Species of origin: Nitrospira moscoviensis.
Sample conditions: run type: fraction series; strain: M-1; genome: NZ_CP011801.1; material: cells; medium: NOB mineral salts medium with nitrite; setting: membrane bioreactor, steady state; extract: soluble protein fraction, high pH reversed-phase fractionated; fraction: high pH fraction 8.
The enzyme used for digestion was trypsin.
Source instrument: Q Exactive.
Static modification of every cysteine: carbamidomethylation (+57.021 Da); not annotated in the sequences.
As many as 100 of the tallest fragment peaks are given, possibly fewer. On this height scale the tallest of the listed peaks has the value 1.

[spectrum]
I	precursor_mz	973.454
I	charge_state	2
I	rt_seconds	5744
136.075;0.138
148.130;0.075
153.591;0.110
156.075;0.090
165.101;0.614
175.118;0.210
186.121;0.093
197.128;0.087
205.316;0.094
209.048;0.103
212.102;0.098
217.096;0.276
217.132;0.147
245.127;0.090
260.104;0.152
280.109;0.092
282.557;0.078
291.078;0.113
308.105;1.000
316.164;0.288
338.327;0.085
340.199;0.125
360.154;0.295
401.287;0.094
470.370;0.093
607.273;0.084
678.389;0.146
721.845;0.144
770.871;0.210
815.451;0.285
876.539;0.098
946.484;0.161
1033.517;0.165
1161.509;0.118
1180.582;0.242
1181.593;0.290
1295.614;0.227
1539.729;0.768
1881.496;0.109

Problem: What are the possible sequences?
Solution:
- FCVPFDFSMHNYLLR - confident

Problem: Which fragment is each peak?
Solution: 308.105 [b2], 1539.729 [y12], 360.154 [internal PFD], 1181.593 [y9 M+1], 815.451 [y6], 1180.582 [y9], 1295.614 [y10], 175.118 [y1], 1033.517 [y8], 946.484 [y7], 260.104 [internal CV], 217.132 [internal PF-CO], 678.389 [y5], 721.845 [y11^2], 136.075 [Y immonium], 401.287 [y3], 280.109 [a2], 245.127 [internal PF], 197.128 [internal VP]

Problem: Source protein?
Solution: Putative nitrate ABC transporter, nitrate binding protein NrtA (NITMOv2_1271, A0A0K2GA00), residues 211 to 225.

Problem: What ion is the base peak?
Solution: m/z 308.105, ion b2, the first 2 residues (FC), charge 1+.

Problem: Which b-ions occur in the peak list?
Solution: b2.

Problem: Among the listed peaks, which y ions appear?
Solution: y1, y3, y5, y6, y7, y8, y9, y10, y11 and y12.